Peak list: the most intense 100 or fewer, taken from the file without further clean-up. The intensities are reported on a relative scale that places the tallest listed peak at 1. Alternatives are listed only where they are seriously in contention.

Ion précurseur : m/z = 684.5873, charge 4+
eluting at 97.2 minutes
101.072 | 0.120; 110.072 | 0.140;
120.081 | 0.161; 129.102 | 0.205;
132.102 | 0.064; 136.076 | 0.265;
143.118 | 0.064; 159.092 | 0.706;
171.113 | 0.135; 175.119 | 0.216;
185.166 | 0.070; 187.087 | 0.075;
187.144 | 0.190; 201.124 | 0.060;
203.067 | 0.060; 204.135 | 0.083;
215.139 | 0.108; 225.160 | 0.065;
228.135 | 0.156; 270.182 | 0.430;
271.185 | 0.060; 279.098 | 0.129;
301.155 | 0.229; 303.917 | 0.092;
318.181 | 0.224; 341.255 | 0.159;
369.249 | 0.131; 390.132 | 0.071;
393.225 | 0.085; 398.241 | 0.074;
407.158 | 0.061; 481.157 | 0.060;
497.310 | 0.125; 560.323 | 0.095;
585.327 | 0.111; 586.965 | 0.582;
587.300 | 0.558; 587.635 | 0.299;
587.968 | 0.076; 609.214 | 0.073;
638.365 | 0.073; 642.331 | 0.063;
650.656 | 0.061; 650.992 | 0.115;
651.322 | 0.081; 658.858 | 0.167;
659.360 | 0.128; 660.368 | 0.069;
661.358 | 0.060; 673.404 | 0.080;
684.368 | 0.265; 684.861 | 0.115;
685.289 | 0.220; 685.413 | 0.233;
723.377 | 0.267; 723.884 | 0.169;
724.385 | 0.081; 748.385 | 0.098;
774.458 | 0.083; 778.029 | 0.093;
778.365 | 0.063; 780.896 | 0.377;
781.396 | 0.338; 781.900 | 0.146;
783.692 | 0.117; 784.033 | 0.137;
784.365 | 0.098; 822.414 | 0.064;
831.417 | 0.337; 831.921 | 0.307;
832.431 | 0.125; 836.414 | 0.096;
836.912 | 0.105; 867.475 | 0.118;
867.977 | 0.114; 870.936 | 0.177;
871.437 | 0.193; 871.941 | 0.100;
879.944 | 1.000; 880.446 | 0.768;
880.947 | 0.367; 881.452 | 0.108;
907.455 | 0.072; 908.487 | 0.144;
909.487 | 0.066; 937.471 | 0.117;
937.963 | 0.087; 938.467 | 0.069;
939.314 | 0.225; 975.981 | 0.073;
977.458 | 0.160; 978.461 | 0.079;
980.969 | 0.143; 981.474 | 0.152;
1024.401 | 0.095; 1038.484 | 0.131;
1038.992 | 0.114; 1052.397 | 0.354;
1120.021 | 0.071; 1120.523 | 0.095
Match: VGLVQYN(deam)SDPTDEFFLRDFSTKR, 98%
Elemental formula: C123H183N31O40
Monoisotopic mass: 2734.3239 Da
Mass error: -1.4 ppm
Bond coverage: 14 of 22
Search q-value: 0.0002
Source protein: Collagen alpha-3(VI) chain (Col6a3, E9PWQ3)
Residues: 1675-1697
Order not fixed by the main ion series: V1-L3, F15-D18, F19-K22
Peaks accounted for: 879.944 y14++, 880.446 y14++ 13C, 586.965 y14+++, 587.300 y14+++ 13C, 270.182 b3+, 780.896 y12++, 880.947 y14++ 13C2, 781.396 y12++ 13C, 831.417 y13++, 831.921 y13++ 13C, 587.635 y14+++ 13C2, 723.377 y11++, 136.076 immonium Y, 175.119 y1+, 129.102 a2+, 871.437 y14-H2O++ 13C, 870.936 y14-H2O++, 723.884 y11++ 13C, 658.858 y10++, 120.081 immonium F, 977.458 b9+, 341.255 a4+, 228.135 int VQ, 981.474 y16++ 13C, 781.900 y12++ 13C2, 980.969 y16++, 171.113 int GL, 1038.484 y17++, 369.249 b4+, 279.098 int YN(deam), 659.360 y10++ 13C, 497.310 b5+, 101.072 immonium Q, 937.471 y15++, 1038.992 y17++ 13C, 585.327 y9++, 881.452 y14++ 13C3, 871.941 y14-H2O++ 13C2, 1120.523 y18++ 13C, 724.385 y11++ 13C2, 978.461 b9+ 13C, 587.968 y14+++ 13C3, 398.241 int GLVQ, 638.365 y5+, 1120.021 y18++, 822.414 y13-H2O++, 143.118 int GL-CO, 407.158 int QYN(deam), 203.067 int N(deam)S, 271.185 b3+ 13C, 481.157 int YN(deam)SD

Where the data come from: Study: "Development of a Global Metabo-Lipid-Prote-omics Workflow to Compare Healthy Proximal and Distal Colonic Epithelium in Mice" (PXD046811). Sample source (organism): Mus musculus. The sample: genotype: wild type; health: healthy. Enzymatic digestion was performed using trypsin. Data were collected with HCD fragmentation on Q Exactive HF-X.